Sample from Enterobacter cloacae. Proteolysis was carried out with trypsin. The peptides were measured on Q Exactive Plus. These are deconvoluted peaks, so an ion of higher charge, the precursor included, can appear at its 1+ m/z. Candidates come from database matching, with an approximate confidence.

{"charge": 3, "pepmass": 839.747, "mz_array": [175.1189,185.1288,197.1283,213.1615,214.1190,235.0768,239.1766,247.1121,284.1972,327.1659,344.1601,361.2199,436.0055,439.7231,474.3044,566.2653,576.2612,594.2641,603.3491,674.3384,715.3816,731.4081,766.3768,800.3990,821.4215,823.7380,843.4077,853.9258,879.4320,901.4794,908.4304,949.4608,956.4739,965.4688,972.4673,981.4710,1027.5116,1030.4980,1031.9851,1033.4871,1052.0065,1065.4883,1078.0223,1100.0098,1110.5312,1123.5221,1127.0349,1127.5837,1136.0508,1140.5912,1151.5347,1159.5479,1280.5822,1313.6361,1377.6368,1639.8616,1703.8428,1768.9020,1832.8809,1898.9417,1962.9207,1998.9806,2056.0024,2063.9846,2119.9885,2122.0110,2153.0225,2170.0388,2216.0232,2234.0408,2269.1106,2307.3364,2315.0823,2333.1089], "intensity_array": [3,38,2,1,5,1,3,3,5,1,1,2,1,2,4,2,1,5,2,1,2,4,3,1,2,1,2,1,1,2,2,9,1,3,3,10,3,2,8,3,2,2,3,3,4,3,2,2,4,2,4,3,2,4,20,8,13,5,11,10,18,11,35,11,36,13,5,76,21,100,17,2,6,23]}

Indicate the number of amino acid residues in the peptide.
Length: 23 residues.

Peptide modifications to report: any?
Yes. Reportable: oxidation on M17.

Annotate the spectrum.
y1+ = 175.1189, b2+ = 185.1288, LV internal = 213.1615, VN internal = 214.1190, SM[+15.9949] internal = 235.0768, b3+ = 284.1972, y3+ = 361.2199, y7++ = 439.7231, y4+ = 474.3044, y5+ = 603.3491, y6+ = 731.4081, y15-H2O++ = 843.4077, y8-CH4SO+ = 901.4794, y16-NH3++ = 908.4304, y17-CH4SO++ = 949.4608, y8+ = 965.4688, y17-H2O++ = 972.4673, y17++ = 981.4710, b10+ = 1027.5116, y18++ = 1031.9851, b11+ = 1140.5912, y10+ = 1151.5347, y11+ = 1280.5822, y12-CH4SO+ = 1313.6361, y12+ = 1377.6368, y15+ = 1703.8428, y16+ = 1832.8809, y18-CH4SO+ = 1998.9806, y19-CH4SO+ = 2056.0024, y19+ = 2119.9885, y20-CH4SO+ = 2170.0388, y20-H2O+ = 2216.0232, y20+ = 2234.0408, y21-CH4SO+ = 2269.1106, y21-H2O+ = 2315.0823, y21+ = 2333.1089

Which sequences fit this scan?
ALVNGTEEGRIPEGESM[+15.9949]QELSVR
Conf.: confident, 99%

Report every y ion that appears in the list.
y1, y3, y4, y5, y6, y7, y8, y10, y11, y12, y15, y16, y17, y18, y19, y20 and y21.

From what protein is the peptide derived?
Probable phosphoglycerate mutase GpmB (gpmB, A0A7H8U952), residues 106 to 128.

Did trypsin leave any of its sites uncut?
Missed cleavages: 1; C-terminal to R10.

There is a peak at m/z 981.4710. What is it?
Identity of m/z 981.4710: y17++ - the last 17 residues (EEGRIPEGESMQELSVR), charge 2+.